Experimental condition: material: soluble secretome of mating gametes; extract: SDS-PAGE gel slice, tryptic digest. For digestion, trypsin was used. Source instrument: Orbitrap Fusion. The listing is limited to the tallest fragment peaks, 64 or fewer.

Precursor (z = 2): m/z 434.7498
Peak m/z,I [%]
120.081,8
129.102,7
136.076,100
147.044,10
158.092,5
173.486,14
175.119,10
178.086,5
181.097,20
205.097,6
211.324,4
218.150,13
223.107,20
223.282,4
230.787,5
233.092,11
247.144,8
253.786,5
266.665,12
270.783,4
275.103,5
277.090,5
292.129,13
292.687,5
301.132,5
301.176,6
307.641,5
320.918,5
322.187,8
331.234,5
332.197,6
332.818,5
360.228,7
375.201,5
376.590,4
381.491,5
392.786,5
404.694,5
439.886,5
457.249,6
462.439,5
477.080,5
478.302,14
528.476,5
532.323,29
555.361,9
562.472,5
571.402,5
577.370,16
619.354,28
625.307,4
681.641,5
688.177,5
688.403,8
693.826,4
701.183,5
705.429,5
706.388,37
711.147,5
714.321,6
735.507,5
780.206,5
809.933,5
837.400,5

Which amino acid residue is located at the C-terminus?
Residue: lysine (K).

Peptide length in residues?
7 residues in total.

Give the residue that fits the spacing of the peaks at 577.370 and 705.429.
The gap comes to 128.059. The residue that fits is glutamine (Q), residue mass 128.059.

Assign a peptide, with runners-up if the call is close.
YQVFLAK (0.99)

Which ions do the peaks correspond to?
136.08 is Y immonium, 577.37 is y5, 478.30 is y4, 218.15 is y2, 292.13 is b2, 688.40 is y6-NH3, 120.08 is F immonium, 129.10 is y1-H2O, 360.23 is internal-VFL, 332.20 is internal-FLA, 375.20 is internal-QVF, 331.23 is y3, 275.10 is b2-NH3, 705.43 is y6

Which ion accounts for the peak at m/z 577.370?
The annotation at m/z 577.370 is y5, which stands for the last 5 residues (VFLAK), charge 1+.